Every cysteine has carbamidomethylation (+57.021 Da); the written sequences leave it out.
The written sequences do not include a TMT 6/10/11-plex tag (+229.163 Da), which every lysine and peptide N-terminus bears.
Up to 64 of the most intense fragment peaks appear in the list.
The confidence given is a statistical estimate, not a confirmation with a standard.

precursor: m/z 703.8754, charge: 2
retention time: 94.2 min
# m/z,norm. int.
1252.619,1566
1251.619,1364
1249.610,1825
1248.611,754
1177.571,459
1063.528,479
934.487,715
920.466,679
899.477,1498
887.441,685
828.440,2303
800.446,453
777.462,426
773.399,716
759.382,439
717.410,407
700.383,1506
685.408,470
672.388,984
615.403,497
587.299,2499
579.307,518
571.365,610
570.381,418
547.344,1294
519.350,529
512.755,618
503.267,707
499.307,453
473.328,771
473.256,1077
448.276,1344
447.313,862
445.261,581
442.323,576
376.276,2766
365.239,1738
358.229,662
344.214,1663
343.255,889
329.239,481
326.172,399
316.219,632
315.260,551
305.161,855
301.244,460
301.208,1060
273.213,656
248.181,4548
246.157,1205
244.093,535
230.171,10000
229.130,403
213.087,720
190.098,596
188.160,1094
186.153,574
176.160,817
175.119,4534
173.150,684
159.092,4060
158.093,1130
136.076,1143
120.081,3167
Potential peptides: {"NENLQAWFR": 0.99}
Elemental formula: C61[13C]4H96N17[15N]O17
Mass error: +4.1 ppm
Species: Mus musculus
Order not shown by the fragments: W7-F8
Peaks accounted for: 120.081 [Imm-F]; 158.093 [y1-NH3]; 159.092 [Imm-W]; 175.119 [y1]; 230.171 [tag ion]; 305.161 [y2-NH3]; 316.219 [a1]; 344.214 [b1]; 445.261 [a2]; 473.256 [b2]; 579.307 [y4]; 587.299 [b3]; 672.388 [a4]; 700.383 [b4]; 800.446 [a5]; 828.440 [b5]; 899.477 [b6]; 934.487 [y7]; 1063.528 [y8]

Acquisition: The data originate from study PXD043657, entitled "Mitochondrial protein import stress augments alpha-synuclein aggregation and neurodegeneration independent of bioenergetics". The sample was prepared from Mus musculus. Sample conditions: material: spinal cord, Triton X-100 insoluble fraction; extract: 0.5% Triton X-100 insoluble fraction. Proteolytic enzyme: trypsin. Measurements were performed with Orbitrap Fusion Lumos as the instrument.